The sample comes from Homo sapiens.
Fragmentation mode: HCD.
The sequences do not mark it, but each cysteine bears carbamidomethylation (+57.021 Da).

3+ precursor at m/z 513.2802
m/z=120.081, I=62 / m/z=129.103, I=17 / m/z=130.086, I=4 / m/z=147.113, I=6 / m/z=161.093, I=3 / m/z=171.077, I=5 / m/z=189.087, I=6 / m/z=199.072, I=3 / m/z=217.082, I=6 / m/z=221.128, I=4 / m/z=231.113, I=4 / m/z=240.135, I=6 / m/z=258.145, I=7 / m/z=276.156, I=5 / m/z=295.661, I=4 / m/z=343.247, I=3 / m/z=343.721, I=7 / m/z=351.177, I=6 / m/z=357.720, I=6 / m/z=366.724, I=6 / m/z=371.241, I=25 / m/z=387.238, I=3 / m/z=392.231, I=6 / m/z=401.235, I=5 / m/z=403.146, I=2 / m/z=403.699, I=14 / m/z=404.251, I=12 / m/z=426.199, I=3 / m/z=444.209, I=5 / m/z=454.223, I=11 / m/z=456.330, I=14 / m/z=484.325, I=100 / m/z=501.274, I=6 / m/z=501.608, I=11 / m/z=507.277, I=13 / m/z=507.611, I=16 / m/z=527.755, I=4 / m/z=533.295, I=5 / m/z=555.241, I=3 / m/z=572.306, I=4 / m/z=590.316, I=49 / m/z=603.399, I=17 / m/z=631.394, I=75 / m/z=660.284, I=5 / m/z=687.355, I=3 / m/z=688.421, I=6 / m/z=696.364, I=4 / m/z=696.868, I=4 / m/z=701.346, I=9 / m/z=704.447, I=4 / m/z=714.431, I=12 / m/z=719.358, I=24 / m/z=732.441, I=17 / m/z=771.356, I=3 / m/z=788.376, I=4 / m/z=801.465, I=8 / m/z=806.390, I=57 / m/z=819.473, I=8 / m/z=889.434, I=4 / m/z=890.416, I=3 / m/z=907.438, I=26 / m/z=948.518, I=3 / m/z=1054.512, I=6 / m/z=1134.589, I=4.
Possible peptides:
  RTLLFTSEGEKEK: confident
Modified residues: none
Formula: C67H112N18O23
Monoisotopic mass: 1536.8148 Da
Precursor error: +2.6 ppm
Order not shown by the fragments: R1-L3
Peak annotations:
F immonium 120.081
y1-H2O 129.103
y1-NH3 130.086
y1 147.113
internal TS-CO 161.093
internal TS-H2O 171.077
internal TS 189.087
internal SE-H2O 199.072
internal SE 217.082
y2-H2O 258.145
y2 276.156
y5^2+ 295.661
a3 343.247
y6-H2O^2+ 351.177
b6-H2O^2+ 357.720
b6^2+ 366.724
b3 371.241
b7-H2O^2+ 401.235
internal SEGE 403.146
y7^2+ 403.699
y3 404.251
internal EGEK 444.209
y8^2+ 454.223
a4 456.330
b4 484.325
precursor-H2O^3+ 507.277
precursor-H2O^3+ 13C 507.611
y9^2+ 527.755
y4 533.295
y5-H2O 572.306
y5 590.316
a5 603.399
b5 631.394
b12-H2O^2+ 687.355
b12^2+ 696.364
b12^2+ 13C 696.868
y6-H2O 701.346
a6 704.447
b6-H2O 714.431
y6 719.358
b6 732.441
y7-H2O 788.376
b7-H2O 801.465
y7 806.390
b7 819.473
y8-H2O 889.434
y8-NH3 890.416
y8 907.438
b8 948.518
y9 1054.512
b10 1134.589